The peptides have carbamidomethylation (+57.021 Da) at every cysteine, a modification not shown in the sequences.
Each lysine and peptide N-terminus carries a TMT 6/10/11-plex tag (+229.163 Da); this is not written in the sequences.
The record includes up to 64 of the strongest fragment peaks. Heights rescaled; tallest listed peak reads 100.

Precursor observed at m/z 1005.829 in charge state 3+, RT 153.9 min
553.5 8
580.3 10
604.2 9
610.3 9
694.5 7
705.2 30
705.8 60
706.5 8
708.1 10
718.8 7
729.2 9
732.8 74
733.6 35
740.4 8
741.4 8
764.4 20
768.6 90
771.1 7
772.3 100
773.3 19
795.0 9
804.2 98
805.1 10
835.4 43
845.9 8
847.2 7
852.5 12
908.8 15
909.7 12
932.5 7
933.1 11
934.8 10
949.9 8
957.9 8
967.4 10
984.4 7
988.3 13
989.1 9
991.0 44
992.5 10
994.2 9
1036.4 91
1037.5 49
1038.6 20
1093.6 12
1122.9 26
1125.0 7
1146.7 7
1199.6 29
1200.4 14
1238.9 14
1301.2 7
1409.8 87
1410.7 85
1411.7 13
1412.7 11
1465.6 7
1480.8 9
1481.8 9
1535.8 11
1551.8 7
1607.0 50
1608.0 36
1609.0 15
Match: GMGEPAPGPTLNLAAPLYPACWDMTR - high, 90%
Modifications: only the fixed ones
Formula: C131[13C]4H208N33[15N]O38S3
Intensity explained: 65%
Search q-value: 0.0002
Assignments:
mz,ion
772.3,b6
804.2,b15++
1036.4,y8
768.6,b14++
1409.8,y11
1410.7,y11 13C
732.8,b13++
1607.0,b15
1037.5,y8 13C
991.0,b18++
1608.0,b15 13C
1199.6,y9
1122.9,y20++
773.3,b6 13C
1238.9,b22-H2O++
988.3,y17-H2O++
852.5,b16++
1535.8,b14
795.0,b15-H2O++
1481.8,y12 13C
1480.8,y12
604.2,b4
1551.8,y13

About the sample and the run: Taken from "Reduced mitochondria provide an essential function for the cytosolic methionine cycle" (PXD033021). Sample: Paratrimastix pyriformis. For digestion, trypsin was used. Precursors were fragmented using CID; instrument: Orbitrap Fusion. Expect fragment mass errors of up to 0.5 m/z.